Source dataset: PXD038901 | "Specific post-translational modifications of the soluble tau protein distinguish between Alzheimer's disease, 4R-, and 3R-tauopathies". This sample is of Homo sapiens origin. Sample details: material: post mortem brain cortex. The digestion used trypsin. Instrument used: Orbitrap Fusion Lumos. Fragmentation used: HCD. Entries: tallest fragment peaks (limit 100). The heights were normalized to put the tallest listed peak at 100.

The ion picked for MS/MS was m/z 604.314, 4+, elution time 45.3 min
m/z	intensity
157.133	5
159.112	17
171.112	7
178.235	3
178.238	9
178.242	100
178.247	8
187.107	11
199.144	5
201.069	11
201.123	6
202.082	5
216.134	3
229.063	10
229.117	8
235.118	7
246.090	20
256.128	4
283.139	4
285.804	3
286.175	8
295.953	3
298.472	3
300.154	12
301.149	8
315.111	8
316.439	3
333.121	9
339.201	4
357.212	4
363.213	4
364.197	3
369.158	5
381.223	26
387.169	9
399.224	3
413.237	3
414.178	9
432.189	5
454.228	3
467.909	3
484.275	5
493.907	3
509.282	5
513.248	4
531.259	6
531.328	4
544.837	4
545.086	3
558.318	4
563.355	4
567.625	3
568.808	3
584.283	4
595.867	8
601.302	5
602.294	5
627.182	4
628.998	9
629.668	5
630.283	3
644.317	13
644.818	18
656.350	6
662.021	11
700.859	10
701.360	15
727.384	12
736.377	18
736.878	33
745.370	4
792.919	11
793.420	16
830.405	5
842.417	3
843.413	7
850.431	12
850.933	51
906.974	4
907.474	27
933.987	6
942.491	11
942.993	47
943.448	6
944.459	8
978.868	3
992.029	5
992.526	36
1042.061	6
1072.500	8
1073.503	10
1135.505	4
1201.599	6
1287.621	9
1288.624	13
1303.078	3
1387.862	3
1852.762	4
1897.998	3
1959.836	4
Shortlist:
* MNSVVALDLAISKETDAFQPHK (confidence 0.99)
Mods: none | Elemental formula: C106H172N28O34S | Explained intensity: 39% | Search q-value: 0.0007 | Species: Homo sapiens | Precursor neutral mass: 2413.227 Da
Interpreted peaks: b2-NH3 229.063; b2 246.090; internal-NSV-H2O 283.139; internal-SVV 286.175; internal-ALD 300.154; internal-NSV 301.149; b3-H2O 315.111; b3 333.121; internal-SVVA 357.212; y3-H2O 363.213; y6(2+) 364.197; y3 381.223; internal-VALD 399.224; internal-ALDL 413.237; b4-H2O 414.178; b4 432.189; y4 509.282; b5-H2O 513.248; b5 531.259; b6-H2O 584.283; b6 602.294; y11(2+) 644.317; y11(2+) isotope 644.818; y5 656.350; y12(2+) 700.859; y12(2+) isotope 701.360; y6 727.384; y13(2+) 736.377; y14(2+) 792.919; y14(2+) isotope 793.420; b8 830.405; y7 842.417; y15(2+) 850.431; y16(2+) 906.974; y17-NH3(2+) 933.987; y17(2+) 942.491; y18(2+) 992.029; y9 1072.500; y9 isotope 1073.503; y11 1287.621; y11 isotope 1288.624